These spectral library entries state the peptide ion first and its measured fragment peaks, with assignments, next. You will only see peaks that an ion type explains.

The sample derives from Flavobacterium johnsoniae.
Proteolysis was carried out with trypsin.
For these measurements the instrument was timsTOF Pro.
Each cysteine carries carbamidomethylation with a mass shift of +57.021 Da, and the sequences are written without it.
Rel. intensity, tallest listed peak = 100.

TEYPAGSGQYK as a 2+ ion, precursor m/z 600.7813
203.101: 2 [a2]
231.095: 7 [b2]
310.176: 2 [y2]
376.154: 1 [b3-18]
394.163: 3 [b3]
476.729: 1 [y9-18^2]
582.291: 2 [y5]
639.310: 13 [y6]
710.347: 20 [y7]
789.395: 9 [y8-18]
807.399: 100 [y8]
970.462: 46 [y9]
ID confidence: 0.99

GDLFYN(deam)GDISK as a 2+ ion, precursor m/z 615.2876
258.148: 6 [a3]
286.138: 20 [b3]
329.216: 2 [y3-18]
336.122: 3 [YN(deam)G internal]
405.214: 8 [a4]
433.204: 3 [b4]
462.256: 3 [y4]
472.731: 2 [y8^2]
519.276: 9 [y5]
606.772: 2 [prec-17^2]
634.305: 76 [y6]
779.360: 7 [y7-18]
797.368: 100 [y7]
944.435: 44 [y8]
1057.539: 5 [y9]
ID confidence: 0.99

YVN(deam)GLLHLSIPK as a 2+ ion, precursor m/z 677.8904
235.143: 16 [a2]
244.165: 9 [y2]
251.152: 1 [LH internal]
263.141: 2 [b2]
357.247: 4 [y3]
385.210: 1 [VN(deam)GL internal]
399.223: 1 [N(deam)GLL internal]
444.285: 2 [y4]
451.265: 3 [LHLS internal]
557.362: 7 [y5]
668.883: 2 [prec-18^2]
669.373: 3 [prec-17^2]
694.428: 12 [y6]
798.416: 6 [b7]
807.512: 7 [y7]
911.495: 2 [b8]
920.583: 2 [y8]
977.602: 12 [y9]
980.535: 2 [b9-18]
998.534: 6 [b9]
1074.631: 6 [y10-18]
1092.643: 100 [y10]
1111.618: 7 [b10]
1173.712: 2 [y11-18]
1191.706: 38 [y11]
1354.773: 86 [prec]
ID confidence: 0.99